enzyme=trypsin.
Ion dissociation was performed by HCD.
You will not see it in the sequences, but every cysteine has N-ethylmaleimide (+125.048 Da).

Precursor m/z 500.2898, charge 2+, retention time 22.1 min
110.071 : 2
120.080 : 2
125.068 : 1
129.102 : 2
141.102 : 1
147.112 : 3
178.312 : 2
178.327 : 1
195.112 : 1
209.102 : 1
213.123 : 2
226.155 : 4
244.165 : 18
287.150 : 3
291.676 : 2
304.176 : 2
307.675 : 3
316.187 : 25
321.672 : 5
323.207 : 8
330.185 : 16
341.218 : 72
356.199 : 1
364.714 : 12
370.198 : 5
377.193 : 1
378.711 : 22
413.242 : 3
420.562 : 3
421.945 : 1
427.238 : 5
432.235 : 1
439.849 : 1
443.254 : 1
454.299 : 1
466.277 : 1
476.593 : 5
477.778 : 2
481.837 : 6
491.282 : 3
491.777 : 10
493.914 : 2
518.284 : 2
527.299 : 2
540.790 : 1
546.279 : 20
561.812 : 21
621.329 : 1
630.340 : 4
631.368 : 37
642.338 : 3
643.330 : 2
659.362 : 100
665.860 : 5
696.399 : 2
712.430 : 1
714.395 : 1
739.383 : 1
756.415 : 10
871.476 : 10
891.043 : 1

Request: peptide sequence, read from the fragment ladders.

The precursor at m/z 500.2898, charge 2+, has a neutral mass of 998.565 Da.

y-ion series, C-terminus onward, starting at 19.018 (water plus a proton):
y1 147.112: +128.094 = K
y2 244.165: +97.053 = P
y3 341.218: +97.053 = P
y4 454.299: +113.081 = L/I
y6 696.399: +242.100 = a gap that could be N + Q
From: last y ion; to: whole peptide (MH+); difference: 303.17 = a gap that could be F + R

In the b series, reading runs from the N-terminus and begins at a proton (1.007):
b2 304.176: +303.169 = a gap that could be F + R
b3 432.235: +128.059 = Q
b4 546.279: +114.044 = N
b5 659.362: +113.083 = L/I
b6 756.415: +97.053 = P
What is left from the last b ion to MH+ less water: 225.15 = a gap that could be K + P

That gives [gap 303.169]QNLPPK; these steps do not settle the rest. L = Leu or Ile.

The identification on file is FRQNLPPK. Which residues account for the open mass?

303.169: FR, 303.170 by calculation
Its calculated mass is 998.566 Da, and the precursor gives 998.565.

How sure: high, 99%
Fragment annotation:
147.112	y1
244.165	y2
341.218	y3
454.299	y4
696.399	y6
304.176	b2
432.235	b3
546.279	b4
659.362	b5
330.185	b5^2
756.415	b6
378.711	b6^2
427.238	b7^2
129.102	y1-H2O
226.155	y2-H2O
323.207	y3-H2O
287.150	b2-NH3
642.338	b5-NH3
321.672	b5-NH3^2
739.383	b6-NH3
370.198	b6-NH3^2
518.284	a4
631.368	a5
491.282	p-H2O^2
491.777	p-NH3^2
195.112	internal-PP
120.080	F immonium